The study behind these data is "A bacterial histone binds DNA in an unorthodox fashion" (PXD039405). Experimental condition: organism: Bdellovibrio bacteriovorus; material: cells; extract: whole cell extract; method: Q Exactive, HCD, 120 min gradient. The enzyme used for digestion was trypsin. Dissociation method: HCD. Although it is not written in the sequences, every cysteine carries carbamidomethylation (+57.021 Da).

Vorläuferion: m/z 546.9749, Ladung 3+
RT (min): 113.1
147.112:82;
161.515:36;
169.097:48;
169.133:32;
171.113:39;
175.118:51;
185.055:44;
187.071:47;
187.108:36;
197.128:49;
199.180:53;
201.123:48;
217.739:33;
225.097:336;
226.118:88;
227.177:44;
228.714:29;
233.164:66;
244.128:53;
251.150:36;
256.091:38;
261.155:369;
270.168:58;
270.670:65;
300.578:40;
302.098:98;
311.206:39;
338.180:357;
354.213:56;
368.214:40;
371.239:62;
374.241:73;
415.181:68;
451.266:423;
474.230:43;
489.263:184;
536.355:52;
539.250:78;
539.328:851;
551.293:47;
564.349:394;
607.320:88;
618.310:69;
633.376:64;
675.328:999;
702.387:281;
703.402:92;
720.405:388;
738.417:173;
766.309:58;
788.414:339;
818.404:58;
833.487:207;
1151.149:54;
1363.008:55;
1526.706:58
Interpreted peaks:
y1: 147.11
int LG: 171.11
int GE: 187.07
int IL-CO: 199.18
int IS: 201.12
b2: 225.10
int IL: 227.18
y2-NH3: 244.13
int HI: 251.15
y2: 261.16
int GED: 302.10
b3: 338.18
y3: 374.24
int LGED: 415.18
b4: 451.27
y4: 489.26
a5: 536.36
b5: 564.35
y5: 618.31
b6-H2O: 633.38
y6: 675.33
b7-H2O: 720.41
b7: 738.42
y7: 788.41
b8-H2O: 833.49
Shortlist:
1. SHILISSLLGEDLNK (very strong)
Modified residues: none; Theoretical neutral mass: 1637.8988 Da; Precursor mass error: +2.5 ppm; Intensity explained: 65%; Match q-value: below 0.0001; Organism: Bdellovibrio bacteriovorus; Residues the ladder does not order: S1-H2